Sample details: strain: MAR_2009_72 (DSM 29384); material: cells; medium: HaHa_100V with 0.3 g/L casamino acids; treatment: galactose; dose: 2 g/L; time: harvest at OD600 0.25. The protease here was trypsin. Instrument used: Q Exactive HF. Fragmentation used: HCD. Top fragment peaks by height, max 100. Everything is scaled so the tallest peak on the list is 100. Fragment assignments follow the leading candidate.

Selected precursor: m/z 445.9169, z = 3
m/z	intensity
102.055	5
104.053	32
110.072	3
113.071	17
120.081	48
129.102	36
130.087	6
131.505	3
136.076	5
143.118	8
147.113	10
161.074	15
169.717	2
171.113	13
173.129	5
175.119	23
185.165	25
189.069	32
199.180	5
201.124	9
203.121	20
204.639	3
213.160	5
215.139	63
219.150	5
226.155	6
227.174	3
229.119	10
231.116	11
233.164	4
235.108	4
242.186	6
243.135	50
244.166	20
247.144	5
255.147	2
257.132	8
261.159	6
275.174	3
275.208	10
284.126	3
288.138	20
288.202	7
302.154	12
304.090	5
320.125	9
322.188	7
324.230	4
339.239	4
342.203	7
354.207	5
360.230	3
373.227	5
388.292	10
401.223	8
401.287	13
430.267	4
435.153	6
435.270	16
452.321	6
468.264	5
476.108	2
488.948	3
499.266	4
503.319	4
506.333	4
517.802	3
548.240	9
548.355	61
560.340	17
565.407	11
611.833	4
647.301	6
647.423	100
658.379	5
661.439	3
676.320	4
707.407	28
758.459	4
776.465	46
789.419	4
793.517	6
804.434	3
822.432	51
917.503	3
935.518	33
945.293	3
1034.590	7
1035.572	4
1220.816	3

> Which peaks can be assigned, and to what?
y1 +K (147.113) | y2 +K (275.208) | y3 +L (388.292) | y4 +D (503.319) | y5 +G (560.340) | y6 +F (707.407) | y6++ (354.207) | y7 +D (822.432) | y8 +I (935.518) | y8++ (468.264) | y9 +V (1034.590) | y9++ (517.802) | y11++ +GM (611.833) | b2 +LG (171.113) | b3 +M (302.154) | b4 +V (401.223) | y1-H2O (129.102) | y1-NH3 (130.087) | y7-H2O (804.434) | y8-H2O (917.503) | a2 (143.118) | a4 (373.227) | GMV internal (288.138) | DFG internal (320.125) | DFGD internal (435.153) | imm(M) (104.053) | imm(F) (120.081)

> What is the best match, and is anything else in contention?
LGMVIDFGDLKK
How sure: 0.99
Another precursor seems to contribute: IEVFLLR, 2+, precursor 445.28. Ions: y1 (175.119) | b2 (243.135) | y2 (288.202) | b3 (342.203) | y3 (401.287) | y4 (548.355) | y5 (647.423) | y6 (776.465)